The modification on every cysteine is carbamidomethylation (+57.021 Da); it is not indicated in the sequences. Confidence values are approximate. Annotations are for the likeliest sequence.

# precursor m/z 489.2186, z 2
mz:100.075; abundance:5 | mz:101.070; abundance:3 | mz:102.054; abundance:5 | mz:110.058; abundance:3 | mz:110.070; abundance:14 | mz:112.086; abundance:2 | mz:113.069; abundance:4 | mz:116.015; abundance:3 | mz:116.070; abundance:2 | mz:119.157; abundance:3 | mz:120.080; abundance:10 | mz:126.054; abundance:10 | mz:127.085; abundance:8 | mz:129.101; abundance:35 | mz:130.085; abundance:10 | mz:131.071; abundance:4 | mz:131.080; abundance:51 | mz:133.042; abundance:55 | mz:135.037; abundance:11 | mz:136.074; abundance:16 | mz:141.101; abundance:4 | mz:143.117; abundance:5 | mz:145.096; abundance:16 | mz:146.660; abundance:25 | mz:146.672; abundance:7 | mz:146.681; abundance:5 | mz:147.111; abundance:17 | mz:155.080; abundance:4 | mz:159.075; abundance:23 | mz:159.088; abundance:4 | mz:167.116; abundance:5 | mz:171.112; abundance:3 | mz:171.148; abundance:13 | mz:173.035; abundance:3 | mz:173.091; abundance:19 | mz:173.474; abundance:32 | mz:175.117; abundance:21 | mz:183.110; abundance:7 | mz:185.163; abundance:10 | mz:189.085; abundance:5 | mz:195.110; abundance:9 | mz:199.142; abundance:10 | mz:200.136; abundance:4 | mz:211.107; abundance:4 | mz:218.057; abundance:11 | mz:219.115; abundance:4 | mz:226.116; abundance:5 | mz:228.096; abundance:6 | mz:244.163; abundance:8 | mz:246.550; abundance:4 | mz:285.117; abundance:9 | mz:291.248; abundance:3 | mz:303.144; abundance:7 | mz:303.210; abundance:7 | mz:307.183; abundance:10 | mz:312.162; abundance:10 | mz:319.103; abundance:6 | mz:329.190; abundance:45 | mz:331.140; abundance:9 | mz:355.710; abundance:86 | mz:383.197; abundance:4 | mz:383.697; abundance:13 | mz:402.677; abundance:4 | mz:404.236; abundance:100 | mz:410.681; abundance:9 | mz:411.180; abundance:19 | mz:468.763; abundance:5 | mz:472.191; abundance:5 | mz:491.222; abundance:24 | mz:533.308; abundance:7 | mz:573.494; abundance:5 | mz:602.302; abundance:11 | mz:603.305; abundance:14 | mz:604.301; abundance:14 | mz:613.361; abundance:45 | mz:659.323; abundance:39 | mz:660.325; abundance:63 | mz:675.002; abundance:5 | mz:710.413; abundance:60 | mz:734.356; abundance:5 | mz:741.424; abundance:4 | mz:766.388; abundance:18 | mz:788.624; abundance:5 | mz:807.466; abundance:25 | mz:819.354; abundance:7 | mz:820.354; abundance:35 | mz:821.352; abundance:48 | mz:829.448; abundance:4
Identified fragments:
- 112.086: immonium R-NH3
- 131.080: a2
- 133.042: immonium C(cam)
- 159.075: b2
- 175.117: y1
- 312.162: y3-NH3
- 319.103: b3
- 329.190: y3
- 472.191: y4-NH3
- 602.302: y5
- 659.323: y6
- 819.354: y7
Best candidate: SACGICPGR
Match confidence: 99%
Could also be: none close
Chemical formula: C37H64N14O13S2
Calculated monoisotopic mass: 976.4219 Da
Bond coverage: 5 of 8
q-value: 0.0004
Source protein: Large ribosomal subunit protein eL34 (H4Q32_001154, A0ABQ8MHK7)
Position in protein: 44-52
Species: Labeo rohita

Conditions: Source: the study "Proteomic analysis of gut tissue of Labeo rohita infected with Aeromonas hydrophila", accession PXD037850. Sample origin: Labeo rohita. The digesting enzyme was trypsin. Note that the data were acquired on Orbitrap Fusion with HCD fragmentation.